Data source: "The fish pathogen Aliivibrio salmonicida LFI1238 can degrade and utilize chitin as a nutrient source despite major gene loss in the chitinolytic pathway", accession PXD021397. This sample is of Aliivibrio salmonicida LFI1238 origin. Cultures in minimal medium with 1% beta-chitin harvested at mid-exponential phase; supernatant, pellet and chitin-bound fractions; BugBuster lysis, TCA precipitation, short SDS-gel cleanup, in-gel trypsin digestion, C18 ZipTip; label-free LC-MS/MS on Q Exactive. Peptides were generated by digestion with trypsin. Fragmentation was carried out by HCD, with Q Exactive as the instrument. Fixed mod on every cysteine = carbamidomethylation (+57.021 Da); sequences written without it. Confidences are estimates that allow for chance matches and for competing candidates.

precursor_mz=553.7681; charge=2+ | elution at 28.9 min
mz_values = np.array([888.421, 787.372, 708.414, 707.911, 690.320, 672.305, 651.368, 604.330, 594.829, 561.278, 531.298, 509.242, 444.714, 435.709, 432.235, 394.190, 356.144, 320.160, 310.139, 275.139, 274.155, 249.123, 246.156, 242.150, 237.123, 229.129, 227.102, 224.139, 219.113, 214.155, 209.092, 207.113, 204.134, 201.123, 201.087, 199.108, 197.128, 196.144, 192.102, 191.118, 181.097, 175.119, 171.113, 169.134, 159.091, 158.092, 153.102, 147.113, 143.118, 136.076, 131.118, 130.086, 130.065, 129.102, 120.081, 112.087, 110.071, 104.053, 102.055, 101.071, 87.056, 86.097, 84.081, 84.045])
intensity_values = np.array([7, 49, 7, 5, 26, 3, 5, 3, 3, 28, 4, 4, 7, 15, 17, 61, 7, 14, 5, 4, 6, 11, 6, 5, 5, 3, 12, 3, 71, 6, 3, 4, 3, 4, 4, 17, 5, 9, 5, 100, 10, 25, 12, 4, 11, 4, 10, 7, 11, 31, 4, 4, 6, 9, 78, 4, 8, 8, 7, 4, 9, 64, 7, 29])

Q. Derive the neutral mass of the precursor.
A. 1105.522 Da. Working: subtract the proton mass 1.00728 from the m/z, then multiply by 2.

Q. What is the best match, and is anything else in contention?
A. AFTPEEWAR, almost certain

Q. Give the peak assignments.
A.
84.045 → immonium E-H2O
102.055 → immonium E
112.087 → immonium R-NH3
120.081 → immonium F
158.092 → y1-NH3+
159.091 → immonium W
171.113 → internal TP-CO
175.119 → y1+
181.097 → internal TP-H2O
191.118 → a2+
199.108 → internal TP
209.092 → internal PE-H2O
219.113 → b2+
227.102 → internal PE
229.129 → y2-NH3+
246.156 → y2+
249.123 → internal FT
320.160 → b3+
356.144 → internal PEE
394.190 → y6++
432.235 → y3+
435.709 → y7-H2O++
444.714 → y7++
509.242 → y8-H2O++
561.278 → y4+
672.305 → y5-H2O+
690.320 → y5+
787.372 → y6+
888.421 → y7+